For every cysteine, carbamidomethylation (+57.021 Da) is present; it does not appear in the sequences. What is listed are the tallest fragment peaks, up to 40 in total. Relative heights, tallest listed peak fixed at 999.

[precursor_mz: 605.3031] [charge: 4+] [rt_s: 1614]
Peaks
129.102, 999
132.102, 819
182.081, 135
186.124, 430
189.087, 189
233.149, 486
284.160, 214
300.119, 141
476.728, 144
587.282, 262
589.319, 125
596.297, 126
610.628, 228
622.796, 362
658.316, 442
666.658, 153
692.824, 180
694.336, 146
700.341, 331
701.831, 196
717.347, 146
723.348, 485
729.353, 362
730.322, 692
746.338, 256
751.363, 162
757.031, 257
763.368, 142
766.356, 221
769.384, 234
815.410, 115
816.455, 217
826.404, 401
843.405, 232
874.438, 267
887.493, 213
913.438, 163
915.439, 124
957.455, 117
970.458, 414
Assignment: GKGSSGGSGAKPSDAASEAARPATSTL
Match confidence: 0.99
PTMs: none
Calculated monoisotopic mass: 2417.1783 Da
Backbone bonds with an ion: 14 of 26
Protein's organism: Homo sapiens
Order not fixed by the main ion series: G1-K2, G3-A10, P12-D14, A20-R21, P22-A23
Annotation: 132.102 -> y1 | 186.124 -> b2 | 189.087 -> internal-TS | 233.149 -> y2 | 300.119 -> internal-PSD | 587.282 -> b14²⁺ | 589.319 -> y6 | 610.628 -> b21³⁺ | 622.796 -> b15²⁺ | 658.316 -> b16²⁺ | 666.658 -> b23³⁺ | 692.824 -> b17-H2O²⁺ | 700.341 -> b24³⁺ | 701.831 -> b17²⁺ | 729.353 -> b25³⁺ | 746.338 -> b10 | 766.356 -> b18²⁺ | 816.455 -> y8 | 874.438 -> b11 | 887.493 -> y9 | 915.439 -> b21²⁺

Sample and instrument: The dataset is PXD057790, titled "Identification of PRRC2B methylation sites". Sample origin: Homo sapiens. Sample conditions: strain: HEK 293T; extract: chymotrypsin digest. The enzyme used for digestion was chymotrypsin. Instrument: Q Exactive, HCD.